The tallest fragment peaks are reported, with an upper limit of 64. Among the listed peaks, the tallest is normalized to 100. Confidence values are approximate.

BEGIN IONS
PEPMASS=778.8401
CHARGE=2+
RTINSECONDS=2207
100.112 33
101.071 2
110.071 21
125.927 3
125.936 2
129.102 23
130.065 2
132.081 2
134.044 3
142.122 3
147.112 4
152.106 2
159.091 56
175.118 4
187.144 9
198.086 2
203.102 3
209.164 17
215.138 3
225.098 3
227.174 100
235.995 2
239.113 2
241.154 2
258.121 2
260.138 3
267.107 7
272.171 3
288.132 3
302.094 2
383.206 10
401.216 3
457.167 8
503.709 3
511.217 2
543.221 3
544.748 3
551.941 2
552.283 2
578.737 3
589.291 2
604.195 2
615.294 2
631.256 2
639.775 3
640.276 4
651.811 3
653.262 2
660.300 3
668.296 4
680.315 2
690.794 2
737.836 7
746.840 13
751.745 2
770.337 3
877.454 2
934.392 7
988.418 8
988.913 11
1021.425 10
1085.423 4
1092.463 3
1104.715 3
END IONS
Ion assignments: 134.044 [y1 +D], 457.167 [y4 +HEG], 604.195 [y5 +M[Oxidation]], 1085.423 [y9], 543.221 [y9^2+], 578.737 [y10^2+ +A], 215.138 [b2 +LT], 401.216 [b3 +W], 302.094 [y3-18], 668.296 [y6-64], 934.392 [y8-64], 1021.425 [y9-64], 511.217 [y9-64^2+], 1092.463 [y10-64], 383.206 [b3-18], 187.144 [a2], 746.840 [prec-64^2+], 770.337 [prec-17^2+], 110.071 [immonium H], 159.091 [immonium W]
Putative peptide: LTWASHEKM[Oxidation]HEGD [weak, 55%]

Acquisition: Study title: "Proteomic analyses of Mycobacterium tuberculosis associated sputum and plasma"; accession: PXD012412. The study's record names Mycobacterium tuberculosis and Homo sapiens. Experimental condition: extract: FASP tryptic digest. The digesting enzyme was trypsin. MS/MS on Q Exactive, fragmentation by HCD.